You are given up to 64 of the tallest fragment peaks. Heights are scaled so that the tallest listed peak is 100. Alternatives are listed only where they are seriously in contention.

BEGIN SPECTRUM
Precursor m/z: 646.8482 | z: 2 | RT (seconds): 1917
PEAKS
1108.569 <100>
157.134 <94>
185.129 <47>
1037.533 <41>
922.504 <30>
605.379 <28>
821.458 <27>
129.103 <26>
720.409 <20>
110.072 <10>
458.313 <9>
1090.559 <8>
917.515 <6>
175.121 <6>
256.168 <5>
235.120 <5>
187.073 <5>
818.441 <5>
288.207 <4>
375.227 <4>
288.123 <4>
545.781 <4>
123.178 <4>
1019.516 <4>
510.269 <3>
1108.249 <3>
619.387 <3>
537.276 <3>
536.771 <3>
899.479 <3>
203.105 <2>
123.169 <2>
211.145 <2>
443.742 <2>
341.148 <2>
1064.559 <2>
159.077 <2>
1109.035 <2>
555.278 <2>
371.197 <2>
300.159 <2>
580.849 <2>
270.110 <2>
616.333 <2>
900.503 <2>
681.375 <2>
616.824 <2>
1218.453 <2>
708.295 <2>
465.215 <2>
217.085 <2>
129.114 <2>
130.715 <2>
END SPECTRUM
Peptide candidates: {"AIADTTDFGILR": 0.99}
Modified residues: none | Precursor mass error: +3.6 ppm | Matched intensity: 82% | Backbone bonds with an ion: 9 of 11 | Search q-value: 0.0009 | Measured neutral mass: 1291.682 Da | Residues the ladder does not order: A1-I2, G9-I10
Labelled peaks:
175.121  y(1)
288.207  y(2)
458.313  y(4)
605.379  y(5)
720.409  y(6)
821.458  y(7)
922.504  y(8)
1037.533  y(9)
1108.569  y(10)
185.129  b(2)
256.168  b(3)
371.197  b(4)
1019.516  y(9)-H2O
510.269  y(9)-H2O++
1090.559  y(10)-H2O
545.781  y(10)-H2O++
555.278  b(6)-H2O
157.134  a(2)
159.077  AD-CO internal
187.073  AD internal
203.105  TT internal
217.085  DT internal
270.110  ADT-H2O internal
288.123  ADT internal
300.159  IAD internal
129.114  R immonium

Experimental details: organism=Desulfofundulus sp. TPOSR. Sample conditions: strain: TPOSR (DSM 110707); genome: GCF_011393055.1; material: cells; treatment: methanol (20 mM) as electron donor; time: mid-exponential phase. Proteolytic enzyme: trypsin. Fragment spectra were generated by HCD and measured on Orbitrap Exploris 480.